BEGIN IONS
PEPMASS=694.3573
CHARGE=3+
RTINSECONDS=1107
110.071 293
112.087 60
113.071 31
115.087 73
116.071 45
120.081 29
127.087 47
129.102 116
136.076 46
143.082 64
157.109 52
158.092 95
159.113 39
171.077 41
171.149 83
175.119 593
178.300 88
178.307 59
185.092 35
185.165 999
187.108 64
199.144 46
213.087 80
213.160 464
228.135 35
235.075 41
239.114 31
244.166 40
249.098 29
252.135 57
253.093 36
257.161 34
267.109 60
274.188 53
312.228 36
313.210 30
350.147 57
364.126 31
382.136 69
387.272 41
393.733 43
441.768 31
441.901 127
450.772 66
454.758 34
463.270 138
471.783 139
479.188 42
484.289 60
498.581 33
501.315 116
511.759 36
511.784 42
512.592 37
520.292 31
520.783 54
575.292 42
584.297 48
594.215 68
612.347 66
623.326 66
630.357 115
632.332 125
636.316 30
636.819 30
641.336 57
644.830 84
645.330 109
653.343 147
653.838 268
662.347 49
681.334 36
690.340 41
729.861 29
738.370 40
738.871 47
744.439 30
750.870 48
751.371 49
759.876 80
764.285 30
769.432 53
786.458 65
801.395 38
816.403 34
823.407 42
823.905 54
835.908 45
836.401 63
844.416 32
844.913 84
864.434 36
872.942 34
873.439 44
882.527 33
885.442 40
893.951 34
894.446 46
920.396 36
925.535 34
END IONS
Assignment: LVVSM[Oxidation]PDHEDRRENLVR (99%)
Modified residues: oxidation on M5; Elemental formula: C86H145N29O29S; Theoretical neutral mass: 2080.0484 Da; Precursor error: +0.8 ppm; Explained intensity: 65%; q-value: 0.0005; Taxon: Scylla paramamosain
Assigned peaks:
175.119,y1
274.188,y2
387.272,y3
501.315,y4
630.357,y5
786.458,y6
393.733,y6²⁺
471.783,y7²⁺
662.347,y10²⁺
213.160,b2
312.228,b3
157.109,y1-H2O
158.092,y1-NH3
257.161,y2-NH3
484.289,y4-NH3
612.347,y5-H2O
769.432,y6-NH3
925.535,y7-NH3
463.270,y7-NH3²⁺
520.292,y8-H2O²⁺
520.783,y8-NH3²⁺
653.343,y10-H2O²⁺
653.838,y10-NH3²⁺
759.876,y12-NH3²⁺
185.165,a2
159.113,internal VS-CO
171.149,internal VV-CO
185.092,internal PD-CO
187.108,internal VS
199.144,internal VV
213.087,internal PD
228.135,internal NL
235.075,internal SM[Oxidation]
239.114,internal HE-CO
249.098,internal HE-H2O
253.093,internal DH
267.109,internal HE
313.210,internal RR
350.147,internal PDH
364.126,internal DHE-H2O
382.136,internal DHE
479.188,internal PDHE
594.215,internal PDHED
110.071,immonium H
112.087,immonium R-NH3

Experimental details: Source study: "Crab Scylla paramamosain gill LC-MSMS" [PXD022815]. The analysed material came from Scylla paramamosain. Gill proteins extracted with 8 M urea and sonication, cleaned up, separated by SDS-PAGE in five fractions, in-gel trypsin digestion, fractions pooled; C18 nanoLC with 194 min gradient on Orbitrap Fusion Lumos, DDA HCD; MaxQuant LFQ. Protein cleavage by trypsin. Peptides were fragmented with HCD and the spectra were recorded on Orbitrap Fusion Lumos.